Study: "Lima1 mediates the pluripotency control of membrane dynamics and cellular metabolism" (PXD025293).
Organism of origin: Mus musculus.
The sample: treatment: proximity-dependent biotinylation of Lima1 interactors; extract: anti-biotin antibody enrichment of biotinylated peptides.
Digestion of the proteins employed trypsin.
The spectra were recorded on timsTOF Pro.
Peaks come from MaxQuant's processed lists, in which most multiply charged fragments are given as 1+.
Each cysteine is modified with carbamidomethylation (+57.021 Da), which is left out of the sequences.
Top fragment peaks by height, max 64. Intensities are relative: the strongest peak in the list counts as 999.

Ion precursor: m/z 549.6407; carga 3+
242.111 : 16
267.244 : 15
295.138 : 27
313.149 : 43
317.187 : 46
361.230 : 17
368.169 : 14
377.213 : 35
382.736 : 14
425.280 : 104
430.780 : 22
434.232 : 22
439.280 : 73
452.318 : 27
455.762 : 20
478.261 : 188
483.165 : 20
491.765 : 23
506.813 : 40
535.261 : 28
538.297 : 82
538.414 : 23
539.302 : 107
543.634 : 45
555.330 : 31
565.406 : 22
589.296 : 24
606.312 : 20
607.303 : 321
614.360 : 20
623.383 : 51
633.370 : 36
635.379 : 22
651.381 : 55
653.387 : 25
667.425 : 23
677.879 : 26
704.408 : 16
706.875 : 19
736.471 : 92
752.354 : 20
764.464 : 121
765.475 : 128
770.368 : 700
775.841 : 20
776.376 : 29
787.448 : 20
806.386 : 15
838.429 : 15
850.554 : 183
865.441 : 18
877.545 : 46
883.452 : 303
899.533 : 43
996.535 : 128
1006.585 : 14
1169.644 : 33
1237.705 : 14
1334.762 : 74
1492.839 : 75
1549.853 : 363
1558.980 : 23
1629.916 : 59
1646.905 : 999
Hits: no confident match
Precursor neutral mass: 1645.900 Da